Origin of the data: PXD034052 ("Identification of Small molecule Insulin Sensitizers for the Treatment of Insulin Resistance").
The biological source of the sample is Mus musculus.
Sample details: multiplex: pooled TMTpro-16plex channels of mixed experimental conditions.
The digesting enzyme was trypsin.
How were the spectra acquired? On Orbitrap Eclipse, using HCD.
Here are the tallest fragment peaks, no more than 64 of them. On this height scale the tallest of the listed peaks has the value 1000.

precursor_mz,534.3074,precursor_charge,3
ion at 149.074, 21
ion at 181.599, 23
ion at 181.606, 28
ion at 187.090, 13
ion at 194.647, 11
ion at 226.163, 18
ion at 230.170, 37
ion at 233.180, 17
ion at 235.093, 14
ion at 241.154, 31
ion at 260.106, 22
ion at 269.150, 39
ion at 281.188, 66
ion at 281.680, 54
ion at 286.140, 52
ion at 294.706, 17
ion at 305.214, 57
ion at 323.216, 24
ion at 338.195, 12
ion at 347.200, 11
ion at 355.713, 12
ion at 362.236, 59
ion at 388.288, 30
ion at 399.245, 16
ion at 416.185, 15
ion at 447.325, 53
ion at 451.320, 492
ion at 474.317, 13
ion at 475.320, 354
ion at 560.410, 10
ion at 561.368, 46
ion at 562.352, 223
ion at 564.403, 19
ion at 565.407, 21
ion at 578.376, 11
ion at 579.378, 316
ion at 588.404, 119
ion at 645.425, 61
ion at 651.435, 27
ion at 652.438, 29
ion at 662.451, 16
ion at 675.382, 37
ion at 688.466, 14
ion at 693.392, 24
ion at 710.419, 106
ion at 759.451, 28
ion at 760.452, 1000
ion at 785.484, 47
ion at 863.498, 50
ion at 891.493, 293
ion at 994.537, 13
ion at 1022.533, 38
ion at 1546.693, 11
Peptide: (+304.21)-GIIGDMMQK(+304.21), secure, 99%
Modified residues: a TMTpro tag on the N-terminus and a TMTpro tag on K9
Formula: C57[13C]14H123N13[15N]4O19S2
Calculated monoisotopic mass: 1599.8974 Da
Precursor error: +1.9 ppm
Explained intensity: 84%
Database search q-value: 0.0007
Source protein: CUE domain-containing protein 2 (Cuedc2, Q9CXX9)
Residues: 74-82
Residues the ladder does not order: none
Fragment annotation:
ion at 149.074, 21 = ?
ion at 181.599, 23 = ?
ion at 181.606, 28 = ?
ion at 187.090, 13 = ?
ion at 194.647, 11 = ?
ion at 226.163, 18 = y1++
ion at 230.170, 37 = ?
ion at 233.180, 17 = ?
ion at 235.093, 14 = ?
ion at 241.154, 31 = ?
ion at 260.106, 22 = int MQ
ion at 269.150, 39 = ?
ion at 281.188, 66 = ?
ion at 281.680, 54 = y2-NH3++
ion at 286.140, 52 = int IGD
ion at 294.706, 17 = ?
ion at 305.214, 57 = tag ion
ion at 323.216, 24 = ?
ion at 338.195, 12 = ?
ion at 347.200, 11 = y3-NH3++
ion at 355.713, 12 = y3++
ion at 362.236, 59 = b1
ion at 388.288, 30 = ?
ion at 399.245, 16 = ?
ion at 416.185, 15 = ?
ion at 447.325, 53 = a2
ion at 451.320, 492 = y1
ion at 474.317, 13 = ?
ion at 475.320, 354 = b2
ion at 560.410, 10 = a3
ion at 561.368, 46 = y2-H2O
ion at 562.352, 223 = y2-NH3
ion at 564.403, 19 = ?
ion at 565.407, 21 = ?
ion at 578.376, 11 = ?
ion at 579.378, 316 = y2
ion at 588.404, 119 = b3
ion at 645.425, 61 = b4
ion at 651.435, 27 = ?
ion at 652.438, 29 = ?
ion at 662.451, 16 = ?
ion at 675.382, 37 = ?
ion at 688.466, 14 = ?
ion at 693.392, 24 = y3-NH3
ion at 710.419, 106 = y3
ion at 759.451, 28 = ?
ion at 760.452, 1000 = b5
ion at 785.484, 47 = ?
ion at 863.498, 50 = a6
ion at 891.493, 293 = b6
ion at 994.537, 13 = a7
ion at 1022.533, 38 = b7
ion at 1546.693, 11 = ?